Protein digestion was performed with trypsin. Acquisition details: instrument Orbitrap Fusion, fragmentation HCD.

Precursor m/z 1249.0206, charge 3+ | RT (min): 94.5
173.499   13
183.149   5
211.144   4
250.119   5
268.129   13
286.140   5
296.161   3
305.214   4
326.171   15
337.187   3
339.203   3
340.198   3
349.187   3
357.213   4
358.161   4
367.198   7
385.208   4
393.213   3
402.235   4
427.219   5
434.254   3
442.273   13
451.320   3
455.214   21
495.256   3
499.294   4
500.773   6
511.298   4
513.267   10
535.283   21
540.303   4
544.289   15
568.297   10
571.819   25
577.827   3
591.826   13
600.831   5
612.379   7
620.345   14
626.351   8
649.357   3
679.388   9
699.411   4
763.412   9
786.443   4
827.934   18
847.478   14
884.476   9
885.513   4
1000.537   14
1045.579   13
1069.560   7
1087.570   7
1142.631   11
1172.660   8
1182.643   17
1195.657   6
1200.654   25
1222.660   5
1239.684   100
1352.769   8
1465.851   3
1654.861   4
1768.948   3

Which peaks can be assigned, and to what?
- internal-LP-CO, 183.149
- internal-LP, 211.144
- internal-PST-H2O, 268.129
- internal-PST, 286.140
- internal-PPT, 296.161
- cleaved tag, 305.214
- internal-PLD, 326.171
- internal-PAPA, 337.187
- y7++, 340.198
- internal-LDE, 358.161
- internal-PTPA, 367.198
- internal-PSTV, 385.208
- internal-PPPT, 393.213
- internal-ELPS, 427.219
- b6-H2O++, 434.254
- b1, 442.273
- internal-PLDE, 455.214
- b2, 499.294
- b7++, 500.773
- y5, 511.298
- internal-PSTVQ, 513.267
- b8-H2O++, 535.283
- b8++, 544.289
- internal-PLDEL, 568.297
- y12++, 571.819
- b9-H2O++, 591.826
- b9++, 600.831
- b3, 612.379
- y13++, 620.345
- internal-PSTVQL, 626.351
- b10++, 649.357
- y7, 679.388
- b4, 699.411
- b12++, 763.412
- b5, 786.443
- b13++, 827.934
- y9, 847.478
- b14++, 884.476
- b6, 885.513
- b7, 1000.537
- y11, 1045.579
- b8-H2O, 1069.560
- b8, 1087.570
- y12, 1142.631
- a9, 1172.660
- b9-H2O, 1182.643
- b9, 1200.654
- y13-NH3, 1222.660
- y13, 1239.684
- y14, 1352.769
- y15, 1465.851
- b13, 1654.861

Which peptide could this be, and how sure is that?
[TMTpro]-HGLSSVDSLPLDELPSTVQLLPPPTPAPAPAPAR
Match confidence: 99%